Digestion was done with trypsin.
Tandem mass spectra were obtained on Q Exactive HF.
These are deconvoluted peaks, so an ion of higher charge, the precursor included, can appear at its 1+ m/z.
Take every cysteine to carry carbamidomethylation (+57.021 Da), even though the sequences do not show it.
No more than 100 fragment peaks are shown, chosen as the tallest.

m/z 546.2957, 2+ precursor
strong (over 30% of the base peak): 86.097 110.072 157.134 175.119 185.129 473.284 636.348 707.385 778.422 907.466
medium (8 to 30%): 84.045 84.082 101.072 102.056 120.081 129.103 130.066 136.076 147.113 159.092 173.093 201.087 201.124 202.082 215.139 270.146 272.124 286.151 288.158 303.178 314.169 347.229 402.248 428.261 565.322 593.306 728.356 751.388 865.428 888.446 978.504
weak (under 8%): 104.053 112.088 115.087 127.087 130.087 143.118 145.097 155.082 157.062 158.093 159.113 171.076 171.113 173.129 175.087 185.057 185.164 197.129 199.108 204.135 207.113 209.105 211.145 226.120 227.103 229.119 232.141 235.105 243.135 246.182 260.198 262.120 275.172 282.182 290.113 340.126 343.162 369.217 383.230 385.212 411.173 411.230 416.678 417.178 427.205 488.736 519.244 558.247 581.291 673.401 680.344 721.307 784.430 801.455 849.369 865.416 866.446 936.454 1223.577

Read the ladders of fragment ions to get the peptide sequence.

Charge 2+ and m/z 546.2957 put the neutral mass of the precursor at 1090.577 Da.

y series | from C-terminus | start H2O + H+ (19.018):
y1 175.119: +156.101 = R
y2 303.178: +128.059 = Q
y3 402.248: +99.070 = V
y4 473.284: +71.036 = A
y5 636.348: +163.064 = Y
y6 707.385: +71.037 = A
y7 778.422: +71.037 = A
y8 907.466: +129.044 = E
y9 978.504: +71.038 = A
From the final y ion to the whole peptide (MH+): 113.08 = L/I

b series from the N-terminal end, starting value H+ (1.007):
b2 185.129: +184.122 = a mass that would fit A + L/I
b3 314.169: +129.040 = E
b4 385.212: +71.043 = A

The matching peptide is LAEAAYAVQR; 1090.577 Da is its calculated mass. Note that the steps do not separate L from I.

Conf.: high
Peak labels: 84.045 -> imm. E-H2O; 86.097 -> imm. L/I; 101.072 -> imm. Q; 102.056 -> imm. E; 112.088 -> imm. R-NH3; 136.076 -> imm. Y; 143.118 -> internal-AV-CO; 157.134 -> a(2); 158.093 -> y(1)-NH3; 171.113 -> internal-AV; 173.093 -> internal-AE-CO; 175.119 -> y(1); 185.129 -> b(2); 201.087 -> internal-AE; 272.124 -> internal-AEA; 286.151 -> y(2)-NH3; 303.178 -> y(2); 314.169 -> b(3); 343.162 -> internal-AEAA; 385.212 -> b(4); 402.248 -> y(3); 473.284 -> y(4); 636.348 -> y(5); 707.385 -> y(6); 778.422 -> y(7); 907.466 -> y(8); 978.504 -> y(9)